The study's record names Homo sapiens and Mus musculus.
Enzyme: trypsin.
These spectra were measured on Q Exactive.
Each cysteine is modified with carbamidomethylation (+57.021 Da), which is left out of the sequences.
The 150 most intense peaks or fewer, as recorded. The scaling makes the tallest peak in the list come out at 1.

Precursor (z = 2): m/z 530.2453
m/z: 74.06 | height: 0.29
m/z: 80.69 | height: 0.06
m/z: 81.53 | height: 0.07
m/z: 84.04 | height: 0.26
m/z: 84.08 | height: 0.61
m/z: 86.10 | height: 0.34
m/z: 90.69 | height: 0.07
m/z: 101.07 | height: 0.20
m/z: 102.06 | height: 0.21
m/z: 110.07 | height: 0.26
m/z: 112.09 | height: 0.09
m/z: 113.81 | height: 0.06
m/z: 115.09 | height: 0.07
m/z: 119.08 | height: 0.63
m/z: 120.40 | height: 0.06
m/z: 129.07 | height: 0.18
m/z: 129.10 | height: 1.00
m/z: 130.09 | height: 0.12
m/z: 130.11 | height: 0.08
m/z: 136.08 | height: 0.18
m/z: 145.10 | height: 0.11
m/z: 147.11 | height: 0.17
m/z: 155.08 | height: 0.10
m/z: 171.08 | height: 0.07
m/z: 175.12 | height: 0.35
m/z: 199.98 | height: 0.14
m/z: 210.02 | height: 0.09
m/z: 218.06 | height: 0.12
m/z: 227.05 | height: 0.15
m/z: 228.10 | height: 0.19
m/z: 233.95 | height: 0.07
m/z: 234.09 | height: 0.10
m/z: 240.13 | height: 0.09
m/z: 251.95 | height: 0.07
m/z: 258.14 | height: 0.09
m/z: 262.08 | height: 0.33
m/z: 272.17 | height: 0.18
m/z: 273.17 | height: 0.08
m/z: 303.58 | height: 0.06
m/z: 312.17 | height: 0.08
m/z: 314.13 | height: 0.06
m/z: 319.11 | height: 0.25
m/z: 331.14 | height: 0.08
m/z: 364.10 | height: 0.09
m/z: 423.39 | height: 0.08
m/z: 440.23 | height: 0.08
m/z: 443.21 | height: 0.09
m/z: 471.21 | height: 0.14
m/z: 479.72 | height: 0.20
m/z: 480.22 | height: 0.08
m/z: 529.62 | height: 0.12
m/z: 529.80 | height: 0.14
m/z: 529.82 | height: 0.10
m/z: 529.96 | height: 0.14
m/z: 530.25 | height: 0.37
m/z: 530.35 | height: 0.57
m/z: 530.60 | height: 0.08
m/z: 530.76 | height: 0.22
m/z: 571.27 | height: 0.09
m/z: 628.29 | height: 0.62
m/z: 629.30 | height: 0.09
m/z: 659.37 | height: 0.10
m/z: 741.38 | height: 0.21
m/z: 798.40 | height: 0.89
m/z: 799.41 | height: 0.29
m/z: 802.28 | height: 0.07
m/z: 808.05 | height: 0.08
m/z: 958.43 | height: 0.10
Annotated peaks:
175.12	y1
312.17	y2
440.23	y3
571.27	y4
628.29	y5
741.38	y6
798.40	y7
958.43	y8
479.72	y8^2
262.08	b2
319.11	b3
471.21	y8-NH3^2
74.06	a1
234.09	a2
218.06	int CG
331.14	int CGL
84.04	Q-NH3 immonium
86.10	L/I immonium
101.07	Q immonium
110.07	H immonium
112.09	R-NH3 immonium
480.22	y8^2 13C
629.30	y5 13C
799.41	y7 13C
Sequences that fit:
- TCGLGMQHR [0.99]
Mods: only the fixed ones; Elemental formula: C41H70N16O13S2; Precursor error: +1.0 ppm; Intensity explained: 43%; Backbone bonds with an ion: 8 of 8